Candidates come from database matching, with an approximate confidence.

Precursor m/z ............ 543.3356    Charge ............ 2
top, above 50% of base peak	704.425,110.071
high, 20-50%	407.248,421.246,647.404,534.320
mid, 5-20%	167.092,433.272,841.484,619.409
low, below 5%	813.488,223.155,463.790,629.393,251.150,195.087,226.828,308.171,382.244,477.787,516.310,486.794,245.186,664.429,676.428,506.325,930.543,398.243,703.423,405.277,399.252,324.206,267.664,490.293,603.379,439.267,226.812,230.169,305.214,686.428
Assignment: (tmtpro)-QTLGHIL
Assignment confidence: 99%
Elemental formula: C43[13C]7H85N11[15N]2O13
Explained intensity: 80%
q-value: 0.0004
Measured neutral mass: 1084.657 Da
Order taken from the database: none
Fragment assignments:
- imm H, 110.07
- int. GH-CO, 167.09
- int. GH, 195.09
- int. HI-CO, 223.16
- y2, 245.19
- int. HI, 251.15
- tag ion, 305.21
- int. LGH, 308.17
- y3, 382.24
- a1, 405.28
- b5^2, 421.25
- b1, 433.27
- y4, 439.27
- b6^2, 477.79
- a2, 506.33
- b2-H2O, 516.31
- b2, 534.32
- a3, 619.41
- b3-H2O, 629.39
- b3, 647.40
- a4, 676.43
- b4, 704.43
- a5, 813.49
- b5, 841.48

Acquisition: Peptides were produced with trypsin as the protease. Recorded on Orbitrap Fusion Lumos.